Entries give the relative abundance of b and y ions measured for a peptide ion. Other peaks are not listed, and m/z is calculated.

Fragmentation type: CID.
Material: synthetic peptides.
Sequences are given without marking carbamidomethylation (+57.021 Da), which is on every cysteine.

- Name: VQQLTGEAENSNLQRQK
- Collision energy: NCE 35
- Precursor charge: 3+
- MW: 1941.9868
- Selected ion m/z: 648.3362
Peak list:
  1157.543 [1] b11
  1070.511 [1] b10
  987.533 [1] y8
  956.468 [1] b9
  922.466 [2] y16++
  873.490 [1] y7
  858.437 [100] y15++
  827.426 [1] b8
  794.408 [21] y14++
  786.458 [1] y6
  756.389 [1] b7
  737.866 [22] y13++
  687.342 [15] y12++
  672.415 [1] y5
  658.831 [1] y11++
  627.346 [11] b6
  594.310 [4] y10++
  570.325 [3] b5
  559.331 [2] y4
  494.270 [1] y8++
  469.277 [3] b4
  437.249 [1] y7++
  431.272 [1] y3
  393.733 [1] y6++
  356.193 [3] b3
  275.171 [1] y2
  228.134 [7] b2
  216.140 [1] y3++
END

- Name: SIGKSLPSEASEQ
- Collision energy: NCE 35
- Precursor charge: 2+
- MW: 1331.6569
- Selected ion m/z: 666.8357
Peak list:
  1186.595 [16] b12
  1132.548 [14] y11
  1075.527 [1] y10
  1057.552 [13] b11
  970.520 [28] b10
  947.432 [3] y9
  899.483 [19] b9
  860.400 [5] y8
  770.441 [6] b8
  747.316 [87] y7
  683.409 [5] b7
  650.263 [26] y6
  623.320 [1] y12++
  593.801 [26] b12++
  586.356 [100] b6
  566.778 [13] y11++
  563.231 [2] y5
  538.267 [1] y10++
  529.280 [5] b11++
  485.764 [5] b10++
  473.272 [5] b5
  450.245 [1] b9++
  434.188 [5] y4
  386.240 [12] b4
  363.151 [4] y3
  342.208 [1] b7++
  276.119 [2] y2
  258.145 [2] b3
  201.123 [2] b2
END

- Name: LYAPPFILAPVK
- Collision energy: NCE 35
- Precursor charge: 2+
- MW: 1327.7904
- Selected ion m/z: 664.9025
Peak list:
  1215.714 [1] y11
  1182.692 [1] b11
  1083.624 [1] b10
  1052.650 [33] y10
  986.571 [3] b9
  981.613 [41] y9
  915.534 [3] b8
  884.560 [9] y8
  802.450 [2] b7
  787.508 [1] y7
  689.366 [1] b6
  640.439 [1] y6
  608.360 [2] y11++
  542.297 [1] b5
  527.355 [35] y5
  526.829 [35] y10++
  491.310 [100] y9++
  445.245 [1] b4
  442.784 [2] y8++
  414.271 [5] y4
  394.257 [1] y7++
  348.192 [12] b3
  343.234 [3] y3
  277.155 [16] b2
  246.181 [1] y2
END

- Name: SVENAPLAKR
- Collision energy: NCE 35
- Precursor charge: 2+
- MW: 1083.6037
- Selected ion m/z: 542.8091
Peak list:
  997.579 [1] y9
  910.499 [15] b9
  898.510 [38] y8
  782.404 [13] b8
  769.468 [34] y7
  711.367 [26] b7
  655.425 [29] y6
  598.283 [4] b6
  584.388 [100] y5
  501.230 [37] b5
  499.293 [33] y9++
  487.335 [11] y4
  449.759 [71] y8++
  430.193 [10] b4
  385.238 [56] y7++
  374.251 [14] y3
  328.216 [7] y6++
  316.150 [8] b3
  303.214 [38] y2
  292.698 [7] y5++
  187.108 [14] b2
  175.119 [41] y1
END

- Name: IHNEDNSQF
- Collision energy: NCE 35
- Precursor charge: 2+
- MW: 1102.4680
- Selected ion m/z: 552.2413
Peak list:
  990.391 [1] y8
  938.396 [73] b8
  853.332 [6] y7
  810.338 [24] b7
  739.289 [2] y6
  723.306 [33] b6
  610.247 [6] y5
  609.263 [10] b5
  495.220 [8] y4
  494.236 [7] b4
  469.702 [100] b8++
  405.672 [21] b7++
  381.177 [13] y3
  365.193 [4] b3
  362.156 [3] b6++
  294.145 [9] y2
  251.150 [7] b2
  166.086 [17] y1
END

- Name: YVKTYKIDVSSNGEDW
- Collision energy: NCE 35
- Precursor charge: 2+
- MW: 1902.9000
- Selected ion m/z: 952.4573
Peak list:
  1699.817 [1] b15
  1641.776 [2] y14
  1584.790 [4] b14
  1513.681 [15] y13
  1455.748 [1] b13
  1412.633 [10] y12
  1398.726 [6] b12
  1284.683 [7] b11
  1249.570 [11] y11
  1197.651 [14] b10
  1121.475 [6] y10
  1110.619 [44] b9
  1011.551 [18] b8
  1008.391 [8] y9
  896.524 [21] b7
  893.364 [13] y8
  870.926 [4] y15++
  850.412 [100] b15++
  821.391 [31] y14++
  794.295 [23] y7
  792.899 [16] b14++
  783.440 [10] b6
  757.344 [1] y13++
  728.378 [4] b13++
  707.263 [8] y6
  699.867 [4] b12++
  655.345 [8] b5
  625.288 [2] y11++
  620.231 [5] y5
  506.279 [3] b8++
  506.188 [3] y4
  492.282 [5] b4
  449.167 [1] y3
  391.234 [3] b3
  320.124 [3] y2
END

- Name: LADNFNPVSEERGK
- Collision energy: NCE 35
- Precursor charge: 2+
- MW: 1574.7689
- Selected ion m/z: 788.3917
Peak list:
  1462.692 [1] y13
  1429.671 [1] b13
  1391.655 [2] y12
  1372.649 [3] b12
  1276.628 [2] y11
  1216.548 [2] b11
  1162.585 [10] y10
  1087.505 [2] b10
  1015.517 [43] y9
  958.463 [1] b9
  901.474 [100] y8
  871.431 [5] b8
  804.421 [5] y7
  772.362 [2] b7
  731.850 [12] y13++
  715.339 [2] b13++
  705.353 [35] y6
  696.331 [27] y12++
  675.310 [10] b6
  638.818 [55] y11++
  618.321 [8] y5
  581.796 [3] y10++
  561.267 [8] b5
  508.262 [4] y9++
  489.278 [12] y4
  451.241 [2] y8++
  414.198 [3] b4
  360.235 [7] y3
  300.155 [2] b3
END